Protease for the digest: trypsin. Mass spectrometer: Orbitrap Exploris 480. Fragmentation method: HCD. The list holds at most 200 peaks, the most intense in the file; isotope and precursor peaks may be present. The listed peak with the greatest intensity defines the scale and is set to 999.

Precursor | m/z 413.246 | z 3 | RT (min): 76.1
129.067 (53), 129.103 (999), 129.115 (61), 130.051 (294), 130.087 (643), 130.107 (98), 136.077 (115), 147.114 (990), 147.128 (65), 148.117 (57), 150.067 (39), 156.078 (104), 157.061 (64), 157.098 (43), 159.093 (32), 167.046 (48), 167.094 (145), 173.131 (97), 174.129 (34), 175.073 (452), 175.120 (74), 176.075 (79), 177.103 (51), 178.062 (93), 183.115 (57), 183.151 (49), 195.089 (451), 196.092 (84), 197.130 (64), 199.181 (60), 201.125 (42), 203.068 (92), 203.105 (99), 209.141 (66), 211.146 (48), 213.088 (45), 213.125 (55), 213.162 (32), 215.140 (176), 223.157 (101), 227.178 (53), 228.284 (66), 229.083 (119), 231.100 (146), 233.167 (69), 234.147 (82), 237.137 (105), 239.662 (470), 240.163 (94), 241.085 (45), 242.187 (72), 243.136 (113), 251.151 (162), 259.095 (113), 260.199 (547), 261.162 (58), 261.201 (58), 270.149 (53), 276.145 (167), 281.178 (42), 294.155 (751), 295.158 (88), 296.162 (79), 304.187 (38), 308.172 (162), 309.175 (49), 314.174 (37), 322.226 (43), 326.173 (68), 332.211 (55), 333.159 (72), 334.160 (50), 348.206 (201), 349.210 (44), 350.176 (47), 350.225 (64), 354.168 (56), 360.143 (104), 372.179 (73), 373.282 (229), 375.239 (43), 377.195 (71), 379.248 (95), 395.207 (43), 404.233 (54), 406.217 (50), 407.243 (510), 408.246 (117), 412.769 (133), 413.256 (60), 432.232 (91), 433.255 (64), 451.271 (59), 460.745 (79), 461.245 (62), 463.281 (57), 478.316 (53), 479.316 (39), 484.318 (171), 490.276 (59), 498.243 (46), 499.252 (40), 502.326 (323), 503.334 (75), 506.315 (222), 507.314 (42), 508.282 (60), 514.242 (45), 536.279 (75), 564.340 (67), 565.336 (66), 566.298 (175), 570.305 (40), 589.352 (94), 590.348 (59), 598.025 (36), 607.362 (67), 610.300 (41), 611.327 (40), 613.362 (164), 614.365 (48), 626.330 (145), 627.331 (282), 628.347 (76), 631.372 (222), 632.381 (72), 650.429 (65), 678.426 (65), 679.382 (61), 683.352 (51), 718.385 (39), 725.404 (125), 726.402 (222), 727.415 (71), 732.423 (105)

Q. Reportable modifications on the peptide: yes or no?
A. Modifications to report: none.

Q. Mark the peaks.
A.
147.114 y(1)+ +K
260.199 y(2)+ +L
373.282 y(3)+ +I
502.326 y(4)+ +E
631.372 y(5)+ +E
732.423 y(6)+ +T
157.098 b(2)+ +GV
294.155 b(3)+ +H
407.243 b(4)+ +L
506.315 b(5)+ +V
607.362 b(6)+ +T
304.187 b(6)++
130.087 y(1)-NH3+
242.187 y(2)-H2O+
484.318 y(4)-H2O+
613.362 y(5)-H2O+
276.145 b(3)-H2O+
589.352 b(6)-H2O+
718.385 b(7)-H2O+
129.103 a(2)+
379.248 a(4)+
478.316 a(5)+
173.131 int(VT-CO)
183.115 int(VT-H2O)
199.181 int(IL-CO)
201.125 int(VT)
203.105 int(TE-CO)
209.141 int(VH-CO)
213.088 int(TE-H2O)
213.162 int(LV)
215.140 int(EI-CO)
223.157 int(HL-CO)
227.178 int(IL)
231.100 int(TE)
237.137 int(VH)
241.085 int(EE-H2O)
243.136 int(EI)
251.151 int(HL)
259.095 int(EE)
354.168 int(EEI-H2O)
360.143 int(TEE)
372.179 int(EEI)
451.271 int(HLVT)
148.117 y(1)+ isotope
261.201 y(2)+ isotope
295.158 b(3)+ isotope
408.246 b(4)+ isotope
507.314 b(5)+ isotope
614.365 y(5)-H2O+ isotope
632.381 y(5)+ isotope

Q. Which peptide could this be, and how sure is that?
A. GVHLVTEEILK, confident

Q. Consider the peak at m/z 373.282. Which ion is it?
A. mz=373.282; ion=y(3)+; description=the last 3 residues (ILK), charge 1+

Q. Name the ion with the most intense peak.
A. The peak at m/z 129.103 comes from a(2)+, that is, the first 2 residues (GV), charge 1+, minus CO.

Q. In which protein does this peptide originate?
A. Uncharacterized protein (101738183, A0A8R1WL46), residues 26 to 36.